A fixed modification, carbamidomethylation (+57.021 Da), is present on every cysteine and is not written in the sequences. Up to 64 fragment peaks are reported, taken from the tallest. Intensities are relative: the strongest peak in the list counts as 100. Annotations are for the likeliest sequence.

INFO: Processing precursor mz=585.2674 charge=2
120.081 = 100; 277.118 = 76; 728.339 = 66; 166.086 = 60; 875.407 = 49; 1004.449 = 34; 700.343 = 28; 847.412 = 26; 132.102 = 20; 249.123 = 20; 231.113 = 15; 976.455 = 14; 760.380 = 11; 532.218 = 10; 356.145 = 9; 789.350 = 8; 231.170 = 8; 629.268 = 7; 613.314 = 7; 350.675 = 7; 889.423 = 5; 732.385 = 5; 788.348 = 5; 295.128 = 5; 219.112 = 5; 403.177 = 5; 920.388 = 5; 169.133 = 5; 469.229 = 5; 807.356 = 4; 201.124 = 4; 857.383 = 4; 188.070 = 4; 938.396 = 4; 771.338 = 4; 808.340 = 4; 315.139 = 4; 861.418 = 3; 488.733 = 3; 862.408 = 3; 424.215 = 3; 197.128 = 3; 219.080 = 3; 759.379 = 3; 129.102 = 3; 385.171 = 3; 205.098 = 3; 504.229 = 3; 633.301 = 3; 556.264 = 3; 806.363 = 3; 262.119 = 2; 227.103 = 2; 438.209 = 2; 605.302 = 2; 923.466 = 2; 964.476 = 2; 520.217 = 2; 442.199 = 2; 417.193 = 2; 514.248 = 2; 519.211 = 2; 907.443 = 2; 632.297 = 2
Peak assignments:
* 120.08 = F immonium
* 166.09 = y1+
* 169.13 = internal PV-CO
* 197.13 = internal PV
* 219.08 = a2+
* 227.10 = internal EP
* 277.12 = y2-H2O+
* 295.13 = y2+
* 315.14 = b5++
* 403.18 = b3+
* 417.19 = internal MRE
* 438.21 = b7++
* 442.20 = y3+
* 514.25 = internal MREP
* 532.22 = b4+
* 629.27 = b5+
* 700.34 = a6+
* 728.34 = b6+
* 847.41 = a7+
* 875.41 = b7+
* 923.47 = y7+
* 976.46 = a8+
* 1004.45 = b8+
Best match: DMREPVFEF (99%)
Formula: C53H76N12O16S | From protein: Large ribosomal subunit protein mL38 (MRPL38, Q96DV4) | Protein positions: 336-344 | Organism: Homo sapiens | Observed mass: 1168.520 Da

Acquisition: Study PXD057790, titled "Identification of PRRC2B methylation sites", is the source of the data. Sample: Homo sapiens. The study asks whether arginines in the RG-rich regions of the human RNA-binding protein PRRC2B are methylated. HA-tagged PRRC2B was immunoprecipitated from transfected HEK 293T cells, digested with chymotrypsin and analysed by LC-MS/MS to map methylated arginines. Experimental condition: strain: HEK 293T; extract: chymotrypsin digest. The proteins had been digested by chymotrypsin. Instrument: Q Exactive; fragmentation: HCD.